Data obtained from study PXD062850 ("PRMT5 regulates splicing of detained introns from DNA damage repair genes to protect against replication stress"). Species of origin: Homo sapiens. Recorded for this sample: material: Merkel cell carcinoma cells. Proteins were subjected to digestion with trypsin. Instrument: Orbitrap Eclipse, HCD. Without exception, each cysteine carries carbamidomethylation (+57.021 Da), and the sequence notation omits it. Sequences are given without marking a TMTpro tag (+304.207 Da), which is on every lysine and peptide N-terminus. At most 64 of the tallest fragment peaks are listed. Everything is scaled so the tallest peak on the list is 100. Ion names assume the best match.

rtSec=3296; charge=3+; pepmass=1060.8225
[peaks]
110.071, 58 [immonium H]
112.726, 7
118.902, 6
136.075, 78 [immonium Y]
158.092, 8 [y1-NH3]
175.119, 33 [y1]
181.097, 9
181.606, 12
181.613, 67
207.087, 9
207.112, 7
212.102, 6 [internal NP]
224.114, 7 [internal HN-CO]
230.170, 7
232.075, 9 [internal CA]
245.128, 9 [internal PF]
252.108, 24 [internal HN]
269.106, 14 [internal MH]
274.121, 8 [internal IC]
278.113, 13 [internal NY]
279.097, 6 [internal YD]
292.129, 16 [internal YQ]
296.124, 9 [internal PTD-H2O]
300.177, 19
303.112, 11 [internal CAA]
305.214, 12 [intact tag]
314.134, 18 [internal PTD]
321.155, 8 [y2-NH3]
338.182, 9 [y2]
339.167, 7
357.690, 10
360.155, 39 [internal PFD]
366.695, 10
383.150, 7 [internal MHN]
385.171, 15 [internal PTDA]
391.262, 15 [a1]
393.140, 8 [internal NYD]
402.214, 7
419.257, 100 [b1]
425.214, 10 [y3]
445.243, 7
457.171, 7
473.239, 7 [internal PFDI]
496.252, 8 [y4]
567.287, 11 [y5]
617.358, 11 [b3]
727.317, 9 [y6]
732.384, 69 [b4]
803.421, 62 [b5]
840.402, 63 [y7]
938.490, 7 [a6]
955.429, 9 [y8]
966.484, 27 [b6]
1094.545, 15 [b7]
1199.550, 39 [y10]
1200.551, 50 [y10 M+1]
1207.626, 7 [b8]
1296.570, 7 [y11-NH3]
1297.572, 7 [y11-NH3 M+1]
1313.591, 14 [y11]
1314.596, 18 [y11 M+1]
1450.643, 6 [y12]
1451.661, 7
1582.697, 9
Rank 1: NPTDAYQLNYDMHNPFDICAASYR, 0.99
Modified residues: only the fixed ones
Chemical formula: C133[13C]7H203N35[15N]2O44S2
Precursor mass error: +1.7 ppm
Share of listed intensity explained: 83%
Bonds covered: 18 of 23
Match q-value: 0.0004
Protein match: Coatomer subunit alpha (COPA, P53621)
Protein positions: 1151-1174
Order not fixed by the main ion series: P2-T3, N9-M12, P15-F16